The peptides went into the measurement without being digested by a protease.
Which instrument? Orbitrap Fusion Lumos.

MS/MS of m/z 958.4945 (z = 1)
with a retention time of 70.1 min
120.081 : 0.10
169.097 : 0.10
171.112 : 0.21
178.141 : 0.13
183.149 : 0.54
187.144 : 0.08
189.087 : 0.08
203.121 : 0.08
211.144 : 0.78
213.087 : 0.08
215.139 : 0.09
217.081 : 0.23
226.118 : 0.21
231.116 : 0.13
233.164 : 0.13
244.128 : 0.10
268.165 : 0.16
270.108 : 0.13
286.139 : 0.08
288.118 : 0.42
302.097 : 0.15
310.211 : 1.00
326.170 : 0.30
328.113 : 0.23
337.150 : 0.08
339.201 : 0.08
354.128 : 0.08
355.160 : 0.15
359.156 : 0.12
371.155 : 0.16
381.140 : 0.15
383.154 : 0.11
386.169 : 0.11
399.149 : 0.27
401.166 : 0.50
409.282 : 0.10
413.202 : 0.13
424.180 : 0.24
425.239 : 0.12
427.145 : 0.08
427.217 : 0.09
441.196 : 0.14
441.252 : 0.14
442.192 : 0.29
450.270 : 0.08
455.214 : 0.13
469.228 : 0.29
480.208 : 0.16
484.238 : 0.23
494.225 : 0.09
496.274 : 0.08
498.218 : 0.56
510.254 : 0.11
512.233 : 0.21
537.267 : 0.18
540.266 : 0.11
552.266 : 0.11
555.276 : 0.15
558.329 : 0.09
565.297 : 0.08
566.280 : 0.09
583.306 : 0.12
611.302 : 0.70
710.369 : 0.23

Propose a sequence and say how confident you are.
VADDPIVMV - 0.99

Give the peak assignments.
[(558.329, "y5"), (171.112, "b2 +VA"), (286.139, "b3 +D"), (401.166, "b4 +D"), (498.218, "b5 +P"), (611.302, "b6 +I"), (710.369, "b7 +V"), (231.116, "y2-18"), (383.154, "b4-18"), (480.208, "b5-18"), (583.306, "a6"), (302.097, "internal-ADD"), (310.211, "internal-PIV"), (326.170, "internal-DPI"), (328.113, "internal-DDP"), (399.149, "internal-ADDP"), (425.239, "internal-DPIV"), (441.196, "internal-DDPI"), (441.252, "internal-PIVM")]

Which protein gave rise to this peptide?
General transcription factor IIE subunit 1 (GTF2E1, P29083), residues 390 to 398.

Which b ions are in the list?
b2, b3, b4, b5, b6 and b7.